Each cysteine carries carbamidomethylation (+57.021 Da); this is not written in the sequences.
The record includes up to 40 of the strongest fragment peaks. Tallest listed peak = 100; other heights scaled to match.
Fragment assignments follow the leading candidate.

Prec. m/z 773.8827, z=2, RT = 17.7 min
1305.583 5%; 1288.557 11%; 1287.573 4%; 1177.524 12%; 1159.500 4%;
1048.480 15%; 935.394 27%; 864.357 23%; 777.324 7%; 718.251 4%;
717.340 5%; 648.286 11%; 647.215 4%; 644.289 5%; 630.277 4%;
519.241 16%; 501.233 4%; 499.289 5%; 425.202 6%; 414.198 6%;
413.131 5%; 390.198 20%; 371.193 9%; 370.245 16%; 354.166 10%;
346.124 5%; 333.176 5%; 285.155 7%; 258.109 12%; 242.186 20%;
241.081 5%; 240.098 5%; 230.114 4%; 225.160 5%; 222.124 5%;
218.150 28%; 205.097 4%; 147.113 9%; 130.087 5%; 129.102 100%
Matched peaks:
129.102 → y1-H2O
218.150 → y2
935.394 → y9
864.357 → y8
242.186 → b2
390.198 → y4
370.245 → b3
519.241 → y5
1048.480 → y10
1177.524 → y11
258.109 → internal QE
1288.557 → y12-NH3
648.286 → y6
147.113 → y1
371.193 → internal QEL
777.324 → y7
1305.583 → y12
130.087 → y1-NH3
346.124 → internal SEE
333.176 → y3
499.289 → b4
644.289 → y12-H2O^2
240.098 → internal QE-H2O
225.160 → b2-NH3
717.340 → y13^2
230.114 → internal QE-CO
1159.500 → y11-H2O
1287.573 → y12-H2O
501.233 → y5-H2O
630.277 → y6-H2O
Best match: LKQELASEEEGDAK - confident
PTMs: none; Calculated monoisotopic mass: 1545.7522 Da; Precursor mass error: -0.9 ppm; Intensity explained: 88%; Precursor neutral mass: 1545.751 Da

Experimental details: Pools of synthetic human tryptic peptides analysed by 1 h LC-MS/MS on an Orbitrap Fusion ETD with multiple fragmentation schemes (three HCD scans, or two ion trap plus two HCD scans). Fragmented using HCD. The sample consists of synthetic peptides.